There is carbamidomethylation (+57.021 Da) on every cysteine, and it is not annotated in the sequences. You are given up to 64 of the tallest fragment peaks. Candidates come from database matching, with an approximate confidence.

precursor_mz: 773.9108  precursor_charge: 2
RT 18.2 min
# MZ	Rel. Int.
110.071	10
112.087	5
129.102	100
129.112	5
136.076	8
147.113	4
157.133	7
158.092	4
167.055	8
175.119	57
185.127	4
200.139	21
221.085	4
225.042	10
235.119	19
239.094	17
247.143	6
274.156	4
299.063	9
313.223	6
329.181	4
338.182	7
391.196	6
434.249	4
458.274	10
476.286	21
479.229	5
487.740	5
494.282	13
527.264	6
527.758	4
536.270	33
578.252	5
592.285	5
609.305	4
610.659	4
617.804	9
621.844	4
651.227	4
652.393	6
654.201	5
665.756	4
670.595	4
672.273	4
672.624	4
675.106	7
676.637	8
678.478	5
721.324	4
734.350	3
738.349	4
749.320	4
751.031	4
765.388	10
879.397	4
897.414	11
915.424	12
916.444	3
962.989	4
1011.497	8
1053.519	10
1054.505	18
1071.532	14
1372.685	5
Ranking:
1) IAKYPHVEDYRR, probability 99%
Theoretical neutral mass: 1545.8052 Da; Mass error: +1.2 ppm; Bonds covered: 8 of 11; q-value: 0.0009; Protein's organism: Mus musculus; Measured neutral mass: 1545.807 Da; Residues the ladder does not order: I1-A2, H6-V7, Y10-R11
Identified fragments: 110.071 -> imm H | 112.087 -> imm R-NH3 | 129.112 -> imm R | 136.076 -> imm Y | 157.133 -> a2 | 158.092 -> y1-NH3 | 175.119 -> y1 | 185.127 -> b2 | 200.139 -> int AK | 235.119 -> int PH | 313.223 -> b3 | 458.274 -> b4-H2O | 476.286 -> b4 | 479.229 -> y7-NH3^2+ | 487.740 -> y7^2+ | 494.282 -> y3 | 527.264 -> b9^2+ | 527.758 -> y8-NH3^2+ | 536.270 -> y8^2+ | 578.252 -> int PHVED | 592.285 -> y4-NH3 | 609.305 -> y4 | 617.804 -> y9^2+ | 721.324 -> y5-NH3 | 738.349 -> y5 | 765.388 -> precursor-NH3^2+ | 1053.519 -> b9 | 1054.505 -> y8-NH3 | 1071.532 -> y8 | 1372.685 -> b11

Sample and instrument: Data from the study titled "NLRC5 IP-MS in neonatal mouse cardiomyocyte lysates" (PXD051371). In terms of species, the sample is from Mus musculus. Protein digestion was performed with trypsin. How were the spectra acquired? On Q Exactive HF, using HCD.